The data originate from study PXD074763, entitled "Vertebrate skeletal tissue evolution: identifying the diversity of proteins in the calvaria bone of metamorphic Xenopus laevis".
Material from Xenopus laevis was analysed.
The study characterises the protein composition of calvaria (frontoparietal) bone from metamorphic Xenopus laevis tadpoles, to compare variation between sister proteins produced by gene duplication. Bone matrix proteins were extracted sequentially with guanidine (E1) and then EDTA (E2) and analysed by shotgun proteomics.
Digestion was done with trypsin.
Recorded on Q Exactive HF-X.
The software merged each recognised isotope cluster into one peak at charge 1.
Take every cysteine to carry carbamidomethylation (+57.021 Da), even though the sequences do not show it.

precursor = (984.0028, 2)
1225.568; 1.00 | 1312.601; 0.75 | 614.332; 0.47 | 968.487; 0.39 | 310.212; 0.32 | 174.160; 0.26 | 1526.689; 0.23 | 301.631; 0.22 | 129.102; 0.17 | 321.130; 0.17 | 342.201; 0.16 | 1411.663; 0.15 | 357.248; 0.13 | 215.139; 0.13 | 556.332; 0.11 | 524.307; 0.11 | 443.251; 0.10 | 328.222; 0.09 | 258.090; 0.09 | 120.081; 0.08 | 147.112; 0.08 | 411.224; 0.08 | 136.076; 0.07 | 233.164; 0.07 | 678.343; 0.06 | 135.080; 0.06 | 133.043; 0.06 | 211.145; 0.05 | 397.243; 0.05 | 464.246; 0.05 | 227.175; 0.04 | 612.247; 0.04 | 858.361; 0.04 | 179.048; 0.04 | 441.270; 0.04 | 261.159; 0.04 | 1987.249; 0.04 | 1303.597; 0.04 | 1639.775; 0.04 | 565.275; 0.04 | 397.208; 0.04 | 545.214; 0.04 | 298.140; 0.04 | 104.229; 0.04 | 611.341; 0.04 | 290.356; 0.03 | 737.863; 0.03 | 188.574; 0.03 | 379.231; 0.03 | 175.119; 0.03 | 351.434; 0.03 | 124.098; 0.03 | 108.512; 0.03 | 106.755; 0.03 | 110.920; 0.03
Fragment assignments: 129.102 y_1-H2O, 133.043 C(cam) immonium, 147.112 y_1, 211.145 internal PL, 215.139 b_2, 227.175 internal LL, 258.090 internal PC, 310.212 b_3-H2O, 328.222 b_3, 342.201 internal LLD, 357.248 y_3, 441.270 internal LLDV, 443.251 internal TLLD, 556.332 b_5, 612.247 internal PCPEQ, 614.332 y_5, 968.487 y_8, 1225.568 y_10, 1312.601 y_11, 1411.663 y_12, 1526.689 y_13, 1639.775 y_14
Top candidate: LTLLDVSPCPEQPCPLK (almost certain, 99%)
Modified residues: only the fixed ones
Calculated mass: 1965.9904 Da
Precursor mass error: +0.3 ppm
Matched intensity: 70%
Bonds covered: 10 of 16
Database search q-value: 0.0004
Measured neutral mass: 1965.991 Da
Order not fixed by the main ion series: L1-T2, P8-C9, P10-Q12, P13-C14, P15-L16